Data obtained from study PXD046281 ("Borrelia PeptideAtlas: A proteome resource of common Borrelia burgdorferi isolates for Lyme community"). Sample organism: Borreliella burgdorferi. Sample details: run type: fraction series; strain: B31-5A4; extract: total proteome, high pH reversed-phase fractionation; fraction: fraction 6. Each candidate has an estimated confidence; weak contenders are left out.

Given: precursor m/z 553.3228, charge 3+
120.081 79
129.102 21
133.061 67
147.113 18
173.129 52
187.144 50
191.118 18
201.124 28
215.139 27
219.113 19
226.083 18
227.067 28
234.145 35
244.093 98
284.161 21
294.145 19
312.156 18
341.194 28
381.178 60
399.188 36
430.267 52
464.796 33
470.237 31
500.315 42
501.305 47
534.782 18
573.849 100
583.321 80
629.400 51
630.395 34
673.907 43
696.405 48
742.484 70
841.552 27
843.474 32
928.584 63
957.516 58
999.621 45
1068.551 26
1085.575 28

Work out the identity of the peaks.
y11 2+ at 573.849; F immonium at 120.081; y7 at 742.484; y9 at 928.584; b4-H2O at 381.178; int(SI-CO) at 173.129; y4 at 430.267; y6 at 629.400; y5 at 501.305; y10 at 999.621; y13 2+ at 673.907; y10 2+ at 500.315; b4 at 399.188; y2 at 234.145; y12 2+ at 630.395; y9 2+ at 464.796; int(SI) at 201.124; y8 at 841.552; y1-H2O at 129.102; a3 at 284.161; b3-H2O at 294.145; int(FA) at 219.113; b3 at 312.156; int(FA-CO) at 191.118; y1 at 147.113

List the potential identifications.
(-18.01)-ESISLFASVLKAPVSK
How sure: very strong, 99%
Could also be: none in contention